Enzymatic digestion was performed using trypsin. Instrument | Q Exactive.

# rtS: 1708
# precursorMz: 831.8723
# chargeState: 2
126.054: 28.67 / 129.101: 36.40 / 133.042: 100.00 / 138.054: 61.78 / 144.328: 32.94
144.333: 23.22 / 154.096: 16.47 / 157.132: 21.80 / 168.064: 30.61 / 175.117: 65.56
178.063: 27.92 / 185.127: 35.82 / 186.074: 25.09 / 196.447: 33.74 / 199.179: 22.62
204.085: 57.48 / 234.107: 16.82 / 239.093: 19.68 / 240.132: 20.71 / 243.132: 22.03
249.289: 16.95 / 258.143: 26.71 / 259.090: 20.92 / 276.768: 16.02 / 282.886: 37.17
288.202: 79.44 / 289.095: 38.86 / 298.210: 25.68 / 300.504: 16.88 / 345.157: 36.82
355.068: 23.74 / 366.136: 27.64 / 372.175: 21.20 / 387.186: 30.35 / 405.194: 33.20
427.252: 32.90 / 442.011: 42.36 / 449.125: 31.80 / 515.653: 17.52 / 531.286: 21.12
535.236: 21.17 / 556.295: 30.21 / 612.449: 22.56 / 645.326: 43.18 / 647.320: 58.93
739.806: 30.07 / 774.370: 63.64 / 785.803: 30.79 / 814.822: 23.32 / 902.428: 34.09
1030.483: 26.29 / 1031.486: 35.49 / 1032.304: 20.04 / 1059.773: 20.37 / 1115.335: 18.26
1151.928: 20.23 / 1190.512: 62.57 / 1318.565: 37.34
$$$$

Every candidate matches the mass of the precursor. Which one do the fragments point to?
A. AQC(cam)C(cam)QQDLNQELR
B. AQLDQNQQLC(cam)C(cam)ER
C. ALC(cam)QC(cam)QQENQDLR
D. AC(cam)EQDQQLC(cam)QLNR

Answer: C, ALC(cam)QC(cam)QQENQDLR.

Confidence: 0.99
Identified fragments:
175.117	y1
288.202	y2
531.286	y4
645.326	y5
774.370	y6
902.428	y7
1030.483	y8
1190.512	y9
1318.565	y10
739.806	y11(2+)
185.127	b2
345.157	b3
157.132	a2
449.125	int. C(cam)QC(cam)
133.042	imm. C(cam)